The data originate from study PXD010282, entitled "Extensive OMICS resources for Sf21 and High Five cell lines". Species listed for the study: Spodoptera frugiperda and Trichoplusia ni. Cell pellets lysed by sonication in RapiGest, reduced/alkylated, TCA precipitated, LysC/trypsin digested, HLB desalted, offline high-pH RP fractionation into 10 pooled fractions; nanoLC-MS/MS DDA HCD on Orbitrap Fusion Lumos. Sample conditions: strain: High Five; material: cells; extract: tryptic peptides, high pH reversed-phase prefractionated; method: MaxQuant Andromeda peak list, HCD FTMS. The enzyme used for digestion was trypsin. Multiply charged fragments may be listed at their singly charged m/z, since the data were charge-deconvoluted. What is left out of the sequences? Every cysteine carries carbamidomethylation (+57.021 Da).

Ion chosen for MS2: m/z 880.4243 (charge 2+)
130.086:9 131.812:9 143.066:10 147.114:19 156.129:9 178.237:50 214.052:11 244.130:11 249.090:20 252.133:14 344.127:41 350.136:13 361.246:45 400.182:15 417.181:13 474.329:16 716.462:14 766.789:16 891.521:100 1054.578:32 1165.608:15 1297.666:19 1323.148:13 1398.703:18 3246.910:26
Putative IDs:
1) [+42.0106]-ATM[+15.9949]TDQYGTTGTLTLK | high, 90%
Modifications: acetylation on the N-terminus and oxidation on M3 | Formula: C74H122N18O29S | Precursor mass error: -0.3 ppm | Intensity explained: 62% | Residues whose order the peaks leave open: A1-M3, D5-Q6, G8-T12, T14-L15
Assignments:
y1 147.11
y3 361.25
y4 474.33
y9 891.52
y10 1054.58
y12 1297.67
y13 1398.70
y1-NH3 130.09
y11-NH3 1165.61
b3-H2O 344.13
int. TM[+15.9949] 249.09
int. TM[+15.9949]T 350.14